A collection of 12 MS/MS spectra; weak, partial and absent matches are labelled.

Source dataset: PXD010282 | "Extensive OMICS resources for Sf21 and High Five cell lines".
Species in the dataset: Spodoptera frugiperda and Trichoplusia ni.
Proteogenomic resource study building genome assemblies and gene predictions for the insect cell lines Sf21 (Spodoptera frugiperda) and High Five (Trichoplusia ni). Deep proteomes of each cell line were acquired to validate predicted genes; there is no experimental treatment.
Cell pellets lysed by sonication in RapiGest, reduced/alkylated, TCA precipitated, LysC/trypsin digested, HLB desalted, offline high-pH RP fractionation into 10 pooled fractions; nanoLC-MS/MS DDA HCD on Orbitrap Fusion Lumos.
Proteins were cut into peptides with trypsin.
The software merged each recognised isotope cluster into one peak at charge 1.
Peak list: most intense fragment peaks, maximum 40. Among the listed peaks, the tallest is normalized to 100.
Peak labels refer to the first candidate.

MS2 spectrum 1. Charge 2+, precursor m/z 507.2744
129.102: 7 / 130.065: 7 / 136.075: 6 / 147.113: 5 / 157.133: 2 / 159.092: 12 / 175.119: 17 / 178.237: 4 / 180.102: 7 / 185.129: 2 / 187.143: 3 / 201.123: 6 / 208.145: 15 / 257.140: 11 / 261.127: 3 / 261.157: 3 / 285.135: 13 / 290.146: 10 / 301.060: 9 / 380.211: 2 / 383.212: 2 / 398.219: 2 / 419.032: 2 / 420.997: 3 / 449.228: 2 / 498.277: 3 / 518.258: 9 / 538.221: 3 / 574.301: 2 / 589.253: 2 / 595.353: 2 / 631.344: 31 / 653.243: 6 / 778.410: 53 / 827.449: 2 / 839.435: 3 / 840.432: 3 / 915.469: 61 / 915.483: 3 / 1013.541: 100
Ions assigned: none
Proposed sequence: no reliable match

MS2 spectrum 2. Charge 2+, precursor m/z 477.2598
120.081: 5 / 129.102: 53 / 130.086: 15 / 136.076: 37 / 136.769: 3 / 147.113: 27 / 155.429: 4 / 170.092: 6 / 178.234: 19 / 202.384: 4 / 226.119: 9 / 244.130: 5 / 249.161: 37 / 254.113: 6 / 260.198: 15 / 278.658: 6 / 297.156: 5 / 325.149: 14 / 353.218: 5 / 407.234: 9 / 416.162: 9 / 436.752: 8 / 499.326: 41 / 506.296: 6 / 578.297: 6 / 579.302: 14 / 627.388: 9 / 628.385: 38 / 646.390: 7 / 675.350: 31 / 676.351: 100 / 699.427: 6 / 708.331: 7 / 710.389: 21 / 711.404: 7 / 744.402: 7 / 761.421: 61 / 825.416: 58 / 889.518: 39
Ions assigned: none
Proposed sequence: not identified

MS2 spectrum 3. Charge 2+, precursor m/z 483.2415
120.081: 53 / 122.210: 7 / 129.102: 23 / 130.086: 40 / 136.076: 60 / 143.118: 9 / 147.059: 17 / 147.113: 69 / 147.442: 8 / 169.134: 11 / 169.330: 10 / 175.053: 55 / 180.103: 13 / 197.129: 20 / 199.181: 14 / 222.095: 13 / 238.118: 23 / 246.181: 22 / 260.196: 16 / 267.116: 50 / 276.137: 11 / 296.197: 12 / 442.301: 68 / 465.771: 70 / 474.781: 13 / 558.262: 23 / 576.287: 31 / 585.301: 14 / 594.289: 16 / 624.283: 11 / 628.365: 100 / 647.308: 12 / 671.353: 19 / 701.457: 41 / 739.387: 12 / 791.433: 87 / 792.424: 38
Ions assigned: none
Proposed sequence: no reliable match

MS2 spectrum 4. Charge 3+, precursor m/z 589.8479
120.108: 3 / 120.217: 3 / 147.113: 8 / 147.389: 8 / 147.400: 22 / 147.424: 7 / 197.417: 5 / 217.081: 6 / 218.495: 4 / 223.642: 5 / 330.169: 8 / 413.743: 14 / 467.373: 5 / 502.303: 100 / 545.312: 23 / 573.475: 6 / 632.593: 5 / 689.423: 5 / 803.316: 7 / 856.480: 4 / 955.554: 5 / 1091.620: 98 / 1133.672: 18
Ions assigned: none
Proposed sequence: no confident match

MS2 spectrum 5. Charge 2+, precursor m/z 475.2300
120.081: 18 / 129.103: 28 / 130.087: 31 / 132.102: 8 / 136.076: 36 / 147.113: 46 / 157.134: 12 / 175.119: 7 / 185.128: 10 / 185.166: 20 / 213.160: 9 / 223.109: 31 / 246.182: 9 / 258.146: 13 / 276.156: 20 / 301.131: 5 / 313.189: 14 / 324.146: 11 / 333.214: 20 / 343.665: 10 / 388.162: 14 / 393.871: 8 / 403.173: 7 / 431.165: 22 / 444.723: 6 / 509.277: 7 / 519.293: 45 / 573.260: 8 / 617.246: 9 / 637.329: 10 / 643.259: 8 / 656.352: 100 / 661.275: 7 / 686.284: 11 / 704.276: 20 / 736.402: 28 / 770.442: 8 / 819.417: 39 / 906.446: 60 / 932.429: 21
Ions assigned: none
Proposed sequence: no confident match

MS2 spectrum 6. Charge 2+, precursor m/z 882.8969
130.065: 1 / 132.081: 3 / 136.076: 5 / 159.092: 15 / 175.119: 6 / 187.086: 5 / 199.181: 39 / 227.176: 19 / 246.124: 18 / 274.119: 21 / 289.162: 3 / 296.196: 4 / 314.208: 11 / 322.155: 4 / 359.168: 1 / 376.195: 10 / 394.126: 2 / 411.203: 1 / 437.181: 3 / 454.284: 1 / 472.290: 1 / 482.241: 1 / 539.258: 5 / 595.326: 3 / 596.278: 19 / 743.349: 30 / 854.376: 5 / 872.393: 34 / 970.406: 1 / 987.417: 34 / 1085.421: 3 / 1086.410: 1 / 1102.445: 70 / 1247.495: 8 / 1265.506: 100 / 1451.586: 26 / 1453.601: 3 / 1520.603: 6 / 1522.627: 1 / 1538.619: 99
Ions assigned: none
Proposed sequence: not identified

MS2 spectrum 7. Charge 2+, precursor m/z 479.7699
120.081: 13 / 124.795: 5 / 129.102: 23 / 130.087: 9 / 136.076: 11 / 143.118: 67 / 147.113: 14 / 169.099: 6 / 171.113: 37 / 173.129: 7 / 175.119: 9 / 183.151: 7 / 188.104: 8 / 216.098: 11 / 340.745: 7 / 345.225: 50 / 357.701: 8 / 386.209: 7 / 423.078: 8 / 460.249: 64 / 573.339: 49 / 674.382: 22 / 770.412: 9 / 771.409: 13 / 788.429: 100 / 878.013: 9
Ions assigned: none
Proposed sequence: no peptide assigned

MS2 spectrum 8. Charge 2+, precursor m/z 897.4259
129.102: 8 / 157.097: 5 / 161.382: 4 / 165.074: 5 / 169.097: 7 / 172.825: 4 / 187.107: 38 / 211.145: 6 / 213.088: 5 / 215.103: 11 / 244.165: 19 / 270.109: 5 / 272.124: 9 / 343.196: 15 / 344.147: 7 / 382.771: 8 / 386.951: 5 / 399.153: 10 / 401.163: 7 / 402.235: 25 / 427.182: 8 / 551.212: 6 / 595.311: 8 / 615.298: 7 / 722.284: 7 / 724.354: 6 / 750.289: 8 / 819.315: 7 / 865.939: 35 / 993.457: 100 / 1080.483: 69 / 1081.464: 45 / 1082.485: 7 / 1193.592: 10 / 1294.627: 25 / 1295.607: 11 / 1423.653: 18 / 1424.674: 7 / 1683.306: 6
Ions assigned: none
Proposed sequence: unidentified

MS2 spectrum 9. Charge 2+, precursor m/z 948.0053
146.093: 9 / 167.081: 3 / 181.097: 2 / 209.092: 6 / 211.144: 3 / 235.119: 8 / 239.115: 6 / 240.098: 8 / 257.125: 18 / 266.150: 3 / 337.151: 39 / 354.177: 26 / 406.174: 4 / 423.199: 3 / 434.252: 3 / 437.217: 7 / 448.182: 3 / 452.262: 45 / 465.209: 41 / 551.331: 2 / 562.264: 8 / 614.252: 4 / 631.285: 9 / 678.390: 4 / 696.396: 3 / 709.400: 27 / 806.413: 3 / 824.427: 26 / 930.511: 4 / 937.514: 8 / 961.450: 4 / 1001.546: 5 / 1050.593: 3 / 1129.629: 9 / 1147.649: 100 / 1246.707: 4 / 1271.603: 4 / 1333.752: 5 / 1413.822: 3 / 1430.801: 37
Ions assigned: none
Proposed sequence: unidentified

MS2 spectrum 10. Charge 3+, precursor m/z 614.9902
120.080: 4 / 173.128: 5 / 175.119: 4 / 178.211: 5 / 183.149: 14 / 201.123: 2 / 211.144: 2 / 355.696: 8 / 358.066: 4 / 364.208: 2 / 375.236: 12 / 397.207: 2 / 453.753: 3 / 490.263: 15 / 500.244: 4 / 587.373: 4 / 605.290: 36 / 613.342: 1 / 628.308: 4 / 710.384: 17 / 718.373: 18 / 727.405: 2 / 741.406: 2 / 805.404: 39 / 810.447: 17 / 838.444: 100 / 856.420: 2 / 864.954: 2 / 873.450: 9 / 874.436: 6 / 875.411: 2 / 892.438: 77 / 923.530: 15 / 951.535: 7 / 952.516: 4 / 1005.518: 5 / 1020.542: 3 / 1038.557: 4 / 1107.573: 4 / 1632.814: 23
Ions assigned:
y1: 175.12
y3: 375.24
y4: 490.26
y5: 605.29
y6: 718.37
y7: 805.40
y8: 892.44
y9: 1005.52
y14: 1632.81
y15(2+): 873.45
b2: 211.14
b6: 710.38
b6(2+): 355.70
b7: 838.44
b8: 951.54
b9: 1038.56
y8-H2O: 874.44
y8-NH3: 875.41
b9-H2O: 1020.54
b10-H2O: 1107.57
a2: 183.15
a7: 810.45
a8: 923.53
int(IS-CO): 173.13
int(IS): 201.12
int(LRDD): 500.24
Proposed sequence: PILRDDQISSLDDISR [high]
Calculated monoisotopic mass: 1841.9483 Da
Stretches of unproven order: L3-D6, I14-S15

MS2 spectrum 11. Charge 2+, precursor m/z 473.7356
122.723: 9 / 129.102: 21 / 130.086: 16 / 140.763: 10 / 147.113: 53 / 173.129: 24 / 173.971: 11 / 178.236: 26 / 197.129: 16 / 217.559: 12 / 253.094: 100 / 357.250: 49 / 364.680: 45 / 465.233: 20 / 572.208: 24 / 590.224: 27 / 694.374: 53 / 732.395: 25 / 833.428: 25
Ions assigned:
y1: 147.11
y3: 357.25
y6: 694.37
b2: 253.09
b5: 590.22
y1-H2O: 129.10
y1-NH3: 130.09
b5-H2O: 572.21
Proposed sequence: DHSYSPIK [moderate]

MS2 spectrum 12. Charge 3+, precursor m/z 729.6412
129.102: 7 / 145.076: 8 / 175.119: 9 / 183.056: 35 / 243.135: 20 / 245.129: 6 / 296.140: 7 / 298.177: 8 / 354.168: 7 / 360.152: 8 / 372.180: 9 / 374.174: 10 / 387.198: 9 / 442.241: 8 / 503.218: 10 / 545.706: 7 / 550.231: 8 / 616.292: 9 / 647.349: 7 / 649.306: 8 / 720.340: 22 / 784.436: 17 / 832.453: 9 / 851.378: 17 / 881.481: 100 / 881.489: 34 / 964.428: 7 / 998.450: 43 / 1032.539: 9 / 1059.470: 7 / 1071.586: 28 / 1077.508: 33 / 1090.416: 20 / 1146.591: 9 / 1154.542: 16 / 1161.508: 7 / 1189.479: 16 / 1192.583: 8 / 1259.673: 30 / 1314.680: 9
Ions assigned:
y5: 649.31
y9: 1189.48
b8: 998.45
b9: 1161.51
y1-H2O: 129.10
Proposed sequence: TFYQHYTGYDDFYDHSK [very low]